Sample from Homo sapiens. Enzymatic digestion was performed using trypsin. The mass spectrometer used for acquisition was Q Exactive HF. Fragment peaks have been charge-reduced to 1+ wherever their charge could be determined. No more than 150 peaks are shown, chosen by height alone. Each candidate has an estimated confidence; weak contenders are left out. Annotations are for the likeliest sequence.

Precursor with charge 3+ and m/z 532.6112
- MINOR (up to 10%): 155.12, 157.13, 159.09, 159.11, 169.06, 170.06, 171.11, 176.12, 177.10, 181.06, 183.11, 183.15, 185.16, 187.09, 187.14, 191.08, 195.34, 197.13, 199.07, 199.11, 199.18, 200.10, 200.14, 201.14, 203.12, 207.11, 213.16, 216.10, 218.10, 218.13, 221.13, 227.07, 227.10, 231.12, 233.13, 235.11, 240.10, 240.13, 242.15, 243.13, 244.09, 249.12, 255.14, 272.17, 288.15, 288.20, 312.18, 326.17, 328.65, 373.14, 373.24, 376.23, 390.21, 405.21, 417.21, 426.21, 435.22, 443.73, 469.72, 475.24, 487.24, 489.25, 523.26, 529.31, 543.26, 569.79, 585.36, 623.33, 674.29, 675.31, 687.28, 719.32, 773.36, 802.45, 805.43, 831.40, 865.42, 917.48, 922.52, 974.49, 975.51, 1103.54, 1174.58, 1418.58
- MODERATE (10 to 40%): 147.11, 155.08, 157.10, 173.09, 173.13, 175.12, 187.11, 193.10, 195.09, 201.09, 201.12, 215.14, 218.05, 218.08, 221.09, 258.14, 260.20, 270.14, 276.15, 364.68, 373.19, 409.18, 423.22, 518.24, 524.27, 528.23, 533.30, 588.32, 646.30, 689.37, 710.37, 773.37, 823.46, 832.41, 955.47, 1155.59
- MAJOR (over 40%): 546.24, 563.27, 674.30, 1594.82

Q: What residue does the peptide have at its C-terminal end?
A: Lysine, i.e. K.

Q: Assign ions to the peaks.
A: 674.30 = b6 | 546.24 = b5 | 147.11 = y1 | 409.18 = b4 | 710.37 = y6 | 773.37 = b7 | 955.47 = b9-18 | 258.14 = y2-18 | 270.14 = int SVT-18 | 646.30 = a6 | 823.46 = y7 | 524.27 = y4 | 423.22 = y3 | 276.15 = y2 | 195.09 = b2 | 528.23 = b5-18 | 1155.59 = b11-18 | 922.52 = y8 | 288.15 = int SVT | 487.24 = b9^2+ | 623.33 = y5 | 312.18 = y5^2+ | 443.73 = b8^2+ | 805.43 = y7-18 | 405.21 = y3-18 | 328.65 = b6-18^2+ | 675.31 = b6 isotope | 435.22 = b8-17^2+

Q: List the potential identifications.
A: HGVDHQVISVTFEK
Match confidence: 0.99